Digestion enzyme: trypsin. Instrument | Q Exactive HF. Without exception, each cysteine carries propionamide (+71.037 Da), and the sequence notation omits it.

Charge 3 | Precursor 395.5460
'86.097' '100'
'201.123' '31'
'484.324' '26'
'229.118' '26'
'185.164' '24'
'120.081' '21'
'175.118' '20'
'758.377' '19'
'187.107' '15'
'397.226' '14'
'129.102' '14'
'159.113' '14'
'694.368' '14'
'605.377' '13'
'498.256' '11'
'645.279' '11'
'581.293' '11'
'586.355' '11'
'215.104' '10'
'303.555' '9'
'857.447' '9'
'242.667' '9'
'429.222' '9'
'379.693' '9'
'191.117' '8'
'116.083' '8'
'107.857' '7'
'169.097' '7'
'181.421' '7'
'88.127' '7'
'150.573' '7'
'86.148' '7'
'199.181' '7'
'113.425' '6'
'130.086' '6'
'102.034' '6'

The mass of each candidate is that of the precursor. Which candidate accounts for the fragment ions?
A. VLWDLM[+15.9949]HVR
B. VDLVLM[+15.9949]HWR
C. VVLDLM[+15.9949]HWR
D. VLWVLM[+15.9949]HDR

Best fit: B
b and y ions matched to peaks: 1 for A, 7 for B, 4 for C and 1 for D.

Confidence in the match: 0.99
Matched peaks:
immonium L/I	86.097
y1+	175.118
y5+	758.377
a2+	187.107
y6-CH4SO++	397.226
y3+	498.256
y4-CH4SO+	581.293
b2+	215.104
y6+	857.447
y6++	429.222
y5++	379.693